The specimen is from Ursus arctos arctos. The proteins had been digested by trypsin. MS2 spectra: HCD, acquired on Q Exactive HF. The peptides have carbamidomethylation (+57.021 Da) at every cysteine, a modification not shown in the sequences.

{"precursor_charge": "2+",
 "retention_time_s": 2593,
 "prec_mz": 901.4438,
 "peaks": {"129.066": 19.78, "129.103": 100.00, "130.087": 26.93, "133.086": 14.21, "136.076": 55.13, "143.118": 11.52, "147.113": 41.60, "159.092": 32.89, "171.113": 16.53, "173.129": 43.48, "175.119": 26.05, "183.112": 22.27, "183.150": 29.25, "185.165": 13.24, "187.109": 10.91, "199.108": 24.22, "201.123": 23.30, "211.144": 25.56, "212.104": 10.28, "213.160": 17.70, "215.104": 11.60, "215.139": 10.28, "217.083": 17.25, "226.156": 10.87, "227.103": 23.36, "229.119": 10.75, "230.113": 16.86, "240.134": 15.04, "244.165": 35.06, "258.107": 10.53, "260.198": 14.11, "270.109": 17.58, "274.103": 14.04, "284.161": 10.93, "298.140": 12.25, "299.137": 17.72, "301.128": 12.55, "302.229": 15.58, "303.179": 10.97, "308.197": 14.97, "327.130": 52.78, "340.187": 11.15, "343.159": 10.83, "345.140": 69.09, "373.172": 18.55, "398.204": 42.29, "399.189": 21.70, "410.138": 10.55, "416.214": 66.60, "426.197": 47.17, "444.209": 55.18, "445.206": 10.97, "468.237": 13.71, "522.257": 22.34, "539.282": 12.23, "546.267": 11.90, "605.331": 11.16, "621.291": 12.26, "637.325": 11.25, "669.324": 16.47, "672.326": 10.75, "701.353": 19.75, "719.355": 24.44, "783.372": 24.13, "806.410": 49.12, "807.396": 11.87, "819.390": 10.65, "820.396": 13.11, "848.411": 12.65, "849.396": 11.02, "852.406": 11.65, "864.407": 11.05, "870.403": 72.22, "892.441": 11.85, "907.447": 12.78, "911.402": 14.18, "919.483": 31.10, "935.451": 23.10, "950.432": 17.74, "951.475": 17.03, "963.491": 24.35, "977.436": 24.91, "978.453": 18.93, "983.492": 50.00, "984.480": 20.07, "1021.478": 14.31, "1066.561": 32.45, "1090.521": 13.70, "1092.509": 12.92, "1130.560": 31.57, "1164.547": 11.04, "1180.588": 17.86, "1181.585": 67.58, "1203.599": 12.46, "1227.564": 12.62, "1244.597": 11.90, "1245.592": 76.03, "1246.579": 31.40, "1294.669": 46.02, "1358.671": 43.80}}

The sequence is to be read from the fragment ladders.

With a charge of 2+, the precursor at m/z 901.4438 amounts to 1800.873 Da as a neutral molecule.

The y ions, taken from the C-terminus, build up from water plus a proton (19.018):
y1 147.113: +128.095 = K
y2 260.198: +113.085 = L/I
y4 522.257: +262.059 = a mass that would fit D + M(+15.99)
y5 669.324: +147.067 = F
y6 783.372: +114.048 = N
y7 870.403: +87.031 = S
y8 983.492: +113.089 = L/I
y9 1130.560: +147.068 = F
y10 1245.592: +115.032 = a gap consistent with D
y11 1358.671: +113.079 = L/I
From: last y ion; to: whole peptide (MH+); difference: 443.21 = a stretch of undetermined residues

With a proton (1.007) as the starting point, the b ladder from the N-terminus reads:
b ion 129.066: +128.059 = a mass that would fit Q, or A + G
b ion 230.113: +101.047 = T
b ion 345.140: +115.027 = D
b ion 444.209: +99.069 = V
b ion 672.326: +228.117 = a mass that would fit D + L/I, or E + V
b ion 819.390: +147.064 = F

Combined: <128.059>TDVL<115.032>FLSNF<262.059>LK. These steps give only the mass of each gap. L stands for leucine or isoleucine, which have the same mass.

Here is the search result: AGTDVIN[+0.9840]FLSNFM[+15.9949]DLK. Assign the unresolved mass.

128.059 = AG (calculated 128.059)
115.032 = N[+0.9840] (calculated 115.027)
262.059 = M[+15.9949]D (calculated 262.062)
Total: 1800.860 Da calculated, 1800.873 Da from the precursor.

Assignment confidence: 0.90
What each peak is:
- 129.10: y1-H2O
- 1245.59: y10
- 870.40: y7
- 345.14: b4
- 1181.59: y10-CH4SO
- 416.21: a5
- 444.21: b5
- 327.13: b4-H2O
- 983.49: y8
- 806.41: y7-CH4SO
- 426.20: b5-H2O
- 1294.67: y11-CH4SO
- 1358.67: y11
- 147.11: y1
- 1066.56: y9-CH4SO
- 1130.56: y9
- 130.09: y1-NH3
- 783.37: y6
- 522.26: y4
- 129.07: b2
- 373.17: int(GTDV)
- 230.11: b3
- 669.32: y5
- 260.20: y2
- 274.10: int(GTD)
- 1227.56: y10-H2O
- 539.28: b6-H2O
- 892.44: precursor-H2O++
- 605.33: y5-CH4SO
- 672.33: b7
- 819.39: b8
- 410.14: int(FM[+15.9949]D)
- 212.10: b3-H2O